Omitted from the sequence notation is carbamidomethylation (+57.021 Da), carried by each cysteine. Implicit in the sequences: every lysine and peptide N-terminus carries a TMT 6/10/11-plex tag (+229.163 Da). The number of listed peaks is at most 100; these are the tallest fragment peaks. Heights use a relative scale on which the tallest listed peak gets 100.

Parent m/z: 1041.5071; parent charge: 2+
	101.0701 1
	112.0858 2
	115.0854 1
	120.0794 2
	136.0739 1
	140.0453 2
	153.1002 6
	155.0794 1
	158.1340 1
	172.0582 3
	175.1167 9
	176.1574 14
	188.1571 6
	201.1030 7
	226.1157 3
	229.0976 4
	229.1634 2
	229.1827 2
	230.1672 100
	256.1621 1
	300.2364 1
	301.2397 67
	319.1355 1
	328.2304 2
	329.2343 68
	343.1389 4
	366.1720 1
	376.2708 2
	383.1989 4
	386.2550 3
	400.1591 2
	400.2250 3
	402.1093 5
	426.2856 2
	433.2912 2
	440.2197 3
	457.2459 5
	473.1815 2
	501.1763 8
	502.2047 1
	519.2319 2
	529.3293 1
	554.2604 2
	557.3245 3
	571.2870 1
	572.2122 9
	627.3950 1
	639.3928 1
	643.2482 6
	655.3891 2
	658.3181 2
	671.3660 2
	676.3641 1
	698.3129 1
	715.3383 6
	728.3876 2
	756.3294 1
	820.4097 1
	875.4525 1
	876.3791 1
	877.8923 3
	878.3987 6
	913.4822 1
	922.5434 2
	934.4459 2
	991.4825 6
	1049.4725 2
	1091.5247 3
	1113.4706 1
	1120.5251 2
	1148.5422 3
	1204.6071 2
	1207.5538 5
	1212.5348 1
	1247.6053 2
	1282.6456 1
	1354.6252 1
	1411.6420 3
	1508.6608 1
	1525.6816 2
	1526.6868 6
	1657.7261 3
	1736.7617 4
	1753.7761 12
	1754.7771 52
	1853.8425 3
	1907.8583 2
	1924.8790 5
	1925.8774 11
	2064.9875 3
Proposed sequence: VPMNGFSELYGSNGPQR
How sure: 99%
Alternatives: none close
Mass error: -9.9 ppm
Share of listed intensity explained: 65%
Backbone bonds with an ion: 15 of 16
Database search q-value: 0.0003
Organism: Nematostella vectensis
Identified fragments: 175.12 -> y1 +R, 400.23 -> y3 +PQ, 457.25 -> y4 +G, 571.29 -> y5 +N, 658.32 -> y6 +S, 715.34 -> y7 +G, 878.40 -> y8 +Y, 991.48 -> y9 +L, 1120.53 -> y10 +E, 1207.55 -> y11 +S, 1354.63 -> y12 +F, 1411.64 -> y13 +G, 1525.68 -> y14 +N, 1753.78 -> y16 +PM, 329.23 -> b1 +V, 426.29 -> b2 +P, 557.32 -> b3 +M, 671.37 -> b4 +N, 728.39 -> b5 +G, 875.45 -> b6 +F, 1091.52 -> b8 +SE, 1204.61 -> b9 +L, 383.20 -> y3-NH3, 440.22 -> y4-NH3, 554.26 -> y5-NH3, 698.31 -> y7-NH3, 1508.66 -> y14-NH3, 1736.76 -> y16-NH3, 301.24 -> a1, 529.33 -> a3, 155.08 -> int(GP), 201.10 -> int(PM-CO), 226.12 -> int(PQ), 229.10 -> int(PM), 319.14 -> int(NGF), 343.14 -> int(PMN), 400.16 -> int(PMNG), 101.07 -> immonium Q, 112.09 -> immonium R-NH3, 120.08 -> immonium F, 136.07 -> immonium Y, 230.17 -> tag ion

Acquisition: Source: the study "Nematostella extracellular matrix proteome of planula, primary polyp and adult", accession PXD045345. Origin (species): Nematostella vectensis. The sample: material: decellularized mesoglea (extracellular matrix). Enzyme used for proteolysis: trypsin. Mass spectrometer used: Q Exactive.